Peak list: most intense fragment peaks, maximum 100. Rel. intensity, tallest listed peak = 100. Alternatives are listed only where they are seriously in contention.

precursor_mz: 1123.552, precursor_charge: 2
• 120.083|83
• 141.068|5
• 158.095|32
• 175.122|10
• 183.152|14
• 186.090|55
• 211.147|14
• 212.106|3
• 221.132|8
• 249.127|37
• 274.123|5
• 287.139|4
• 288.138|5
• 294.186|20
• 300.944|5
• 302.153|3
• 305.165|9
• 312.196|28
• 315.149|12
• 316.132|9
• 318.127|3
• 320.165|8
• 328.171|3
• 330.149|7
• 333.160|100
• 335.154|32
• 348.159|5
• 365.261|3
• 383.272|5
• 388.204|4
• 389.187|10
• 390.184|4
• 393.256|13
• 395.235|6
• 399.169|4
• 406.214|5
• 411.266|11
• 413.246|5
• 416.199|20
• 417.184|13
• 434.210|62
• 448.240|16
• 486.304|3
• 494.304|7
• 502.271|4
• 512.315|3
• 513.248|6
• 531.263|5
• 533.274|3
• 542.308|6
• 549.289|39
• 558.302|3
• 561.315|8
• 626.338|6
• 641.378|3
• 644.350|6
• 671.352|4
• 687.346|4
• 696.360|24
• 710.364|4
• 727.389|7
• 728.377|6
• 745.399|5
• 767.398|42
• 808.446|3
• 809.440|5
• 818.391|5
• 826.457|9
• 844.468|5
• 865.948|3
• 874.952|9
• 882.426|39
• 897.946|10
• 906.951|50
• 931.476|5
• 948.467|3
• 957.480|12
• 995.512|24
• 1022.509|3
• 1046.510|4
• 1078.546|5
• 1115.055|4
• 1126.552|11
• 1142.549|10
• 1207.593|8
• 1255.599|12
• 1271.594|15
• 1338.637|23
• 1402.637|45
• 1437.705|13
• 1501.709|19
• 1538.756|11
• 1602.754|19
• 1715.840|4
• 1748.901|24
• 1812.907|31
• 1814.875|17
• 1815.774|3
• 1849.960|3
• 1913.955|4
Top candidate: NAFTPLTVMEM[+15.9949]IDAFTIC[+57.0215]R 75%; else NAFTPLTVM[+15.9949]EMIDAFTIC[+57.0215]R 25%
From protein: 1,4-dihydroxy-2-naphthoyl-CoA synthase (menB, A0A1D2LP08) | Position in protein: 35-53 | Species: Brochothrix thermosphacta
Peak labels (first sequence):
120.083  imm. F
158.095  a2
175.122  y1
183.152  internal PL-CO
186.090  b2
211.147  internal PL
221.132  internal FT-CO
249.127  internal FT
294.186  internal TPL-H2O
302.153  internal AFT-H2O
305.165  a3
312.196  internal TPL
315.149  b3-H2O
316.132  b3-NH3
318.127  y2-NH3
320.165  internal AFT
333.160  b3
335.154  y2
406.214  a4
411.266  internal PLTV
413.246  internal TPLT
416.199  b4-H2O
417.184  b4-NH3
434.210  b4
448.240  y3
513.248  b5-H2O
531.263  b5
542.308  internal PLTVM
549.289  y4
626.338  b6-H2O
644.350  b6
671.352  internal PLTVME
696.360  y5
727.389  b7-H2O
728.377  b7-NH3
745.399  b7
767.398  y6
826.457  b8-H2O
844.468  b8
874.952  y15-CH4SO(2+)
882.426  y7
897.946  y15-H2O(2+)
906.951  y15(2+)
948.467  y16-H2O(2+)
957.480  y16(2+)
995.512  y8
1078.546  y9-CH4SO
1142.549  y9
1207.593  y10-CH4SO
1271.594  y10
1338.637  y11-CH4SO
1402.637  y11
1437.705  y12-CH4SO
1501.709  y12
1538.756  y13-CH4SO
1602.754  y13
1715.840  y14
1748.901  y15-CH4SO
1812.907  y15
1913.955  y16

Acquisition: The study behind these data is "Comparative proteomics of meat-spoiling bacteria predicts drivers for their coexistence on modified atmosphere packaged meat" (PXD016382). Sample details: material: bacterial cells; medium: meat simulation medium; time: exponential growth phase. Protein cleavage by trypsin. Instrument = Q Exactive HF-X; fragmentation = HCD.